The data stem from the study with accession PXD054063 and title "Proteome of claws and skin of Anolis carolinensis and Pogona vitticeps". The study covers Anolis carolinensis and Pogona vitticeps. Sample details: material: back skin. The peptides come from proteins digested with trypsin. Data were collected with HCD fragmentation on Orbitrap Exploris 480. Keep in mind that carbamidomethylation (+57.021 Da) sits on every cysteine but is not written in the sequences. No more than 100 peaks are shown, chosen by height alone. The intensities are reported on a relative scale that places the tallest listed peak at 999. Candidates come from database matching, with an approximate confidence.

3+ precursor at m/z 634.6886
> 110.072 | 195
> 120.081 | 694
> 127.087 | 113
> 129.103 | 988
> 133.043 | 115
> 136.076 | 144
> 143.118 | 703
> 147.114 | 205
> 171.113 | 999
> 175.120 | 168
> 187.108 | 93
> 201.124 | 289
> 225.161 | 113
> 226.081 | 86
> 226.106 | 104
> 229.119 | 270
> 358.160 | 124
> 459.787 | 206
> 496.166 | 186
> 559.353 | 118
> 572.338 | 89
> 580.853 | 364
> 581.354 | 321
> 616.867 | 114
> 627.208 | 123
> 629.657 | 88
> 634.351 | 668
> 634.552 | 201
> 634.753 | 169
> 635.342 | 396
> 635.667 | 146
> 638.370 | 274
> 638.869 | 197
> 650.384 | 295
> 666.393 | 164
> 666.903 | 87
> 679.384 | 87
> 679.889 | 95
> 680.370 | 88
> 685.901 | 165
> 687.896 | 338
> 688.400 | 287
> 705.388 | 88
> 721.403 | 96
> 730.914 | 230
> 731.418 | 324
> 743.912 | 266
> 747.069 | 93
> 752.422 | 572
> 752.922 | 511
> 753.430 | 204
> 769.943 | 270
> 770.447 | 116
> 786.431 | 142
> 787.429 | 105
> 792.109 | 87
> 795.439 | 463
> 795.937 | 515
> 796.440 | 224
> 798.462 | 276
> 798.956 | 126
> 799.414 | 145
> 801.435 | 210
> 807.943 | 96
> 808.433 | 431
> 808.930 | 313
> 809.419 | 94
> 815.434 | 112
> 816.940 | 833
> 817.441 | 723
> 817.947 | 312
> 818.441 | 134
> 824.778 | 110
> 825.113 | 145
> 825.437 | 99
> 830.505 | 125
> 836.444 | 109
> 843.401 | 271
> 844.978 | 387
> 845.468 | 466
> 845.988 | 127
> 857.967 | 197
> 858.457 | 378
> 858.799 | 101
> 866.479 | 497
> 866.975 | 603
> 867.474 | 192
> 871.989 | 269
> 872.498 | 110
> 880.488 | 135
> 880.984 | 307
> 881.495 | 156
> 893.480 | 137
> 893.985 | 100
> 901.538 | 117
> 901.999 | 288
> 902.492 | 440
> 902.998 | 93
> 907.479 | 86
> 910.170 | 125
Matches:
1. VAVEEVDLEGK(carb)FVRLR	favoured, 80%
Ions assigned: immonium F (120.08), a2 (143.12), b2 (171.11), y1 (175.12), internal-VEE (358.16), y7 2+ (459.79), y9-NH3 2+ (572.34), y9 2+ (580.85), y9 2+ 13C (581.35), y10 2+ (638.37), y10 2+ 13C (638.87), y11-NH3 2+ (679.38), y11-NH3 2+ 13C (679.89), y11 2+ (687.90), y11 2+ 13C (688.40), y12-NH3 2+ (743.91), y12 2+ (752.42), y12 2+ 13C (752.92), y12 2+ 13C2 (753.43), b14-NH3 2+ (799.41), b14 2+ (807.94), y13-NH3 2+ (808.43), y13-NH3 2+ 13C (808.93), y13 2+ (816.94), y13 2+ 13C (817.44), y13 2+ 13C2 (817.95), y13 2+ 13C3 (818.44), y14-NH3 2+ (857.97), y14 2+ (866.48), y14 2+ 13C (866.98), y14 2+ 13C2 (867.47), y15-NH3 2+ (893.48), y15-NH3 2+ 13C (893.99), y7-NH3 (901.54), y15 2+ (902.00), y15 2+ 13C (902.49), y15 2+ 13C2 (903.00)